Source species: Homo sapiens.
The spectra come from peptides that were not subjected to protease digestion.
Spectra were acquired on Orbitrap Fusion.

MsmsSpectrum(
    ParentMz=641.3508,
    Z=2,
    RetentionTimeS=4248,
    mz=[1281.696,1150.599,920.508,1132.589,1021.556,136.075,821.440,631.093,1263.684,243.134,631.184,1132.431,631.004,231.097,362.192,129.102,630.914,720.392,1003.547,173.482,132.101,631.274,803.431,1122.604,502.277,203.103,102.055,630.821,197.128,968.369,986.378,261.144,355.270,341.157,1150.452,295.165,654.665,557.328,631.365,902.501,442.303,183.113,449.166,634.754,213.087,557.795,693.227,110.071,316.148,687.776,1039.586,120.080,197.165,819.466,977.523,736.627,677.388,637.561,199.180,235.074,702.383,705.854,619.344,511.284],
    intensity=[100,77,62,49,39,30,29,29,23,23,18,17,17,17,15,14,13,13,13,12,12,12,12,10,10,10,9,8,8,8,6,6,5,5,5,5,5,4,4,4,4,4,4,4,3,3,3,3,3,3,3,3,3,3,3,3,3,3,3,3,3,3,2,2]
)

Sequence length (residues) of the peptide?
Number of residues: 11.

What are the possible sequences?
KLISDYTVTEI [high]

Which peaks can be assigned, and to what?
1281.696 p
1150.599 b10
920.508 b8
1132.589 b10-H2O
1021.556 b9
136.075 Y immonium
821.440 b7
243.134 y2-H2O
231.097 int TE
362.192 y3
720.392 b6
1003.547 b9-H2O
132.101 y1
803.431 b7-H2O
1122.604 a10
502.277 b9-H2O 2+
203.103 int TE-CO
102.055 E immonium
261.144 y2
355.270 b3
557.328 b5
902.501 b8-H2O
442.303 b4
213.087 int TE-H2O
316.148 int ISD
702.383 b6-H2O
511.284 b9 2+

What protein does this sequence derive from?
Germinal-center associated nuclear protein (MCM3AP, O60318), residues 1527 to 1537.

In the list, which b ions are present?
b3, b4, b5, b6, b7, b8, b9 and b10.

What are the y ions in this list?
y1, y2 and y3.

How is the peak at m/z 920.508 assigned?
mz=920.508; ion=b8; description=the first 8 residues (KLISDYTV), charge 1+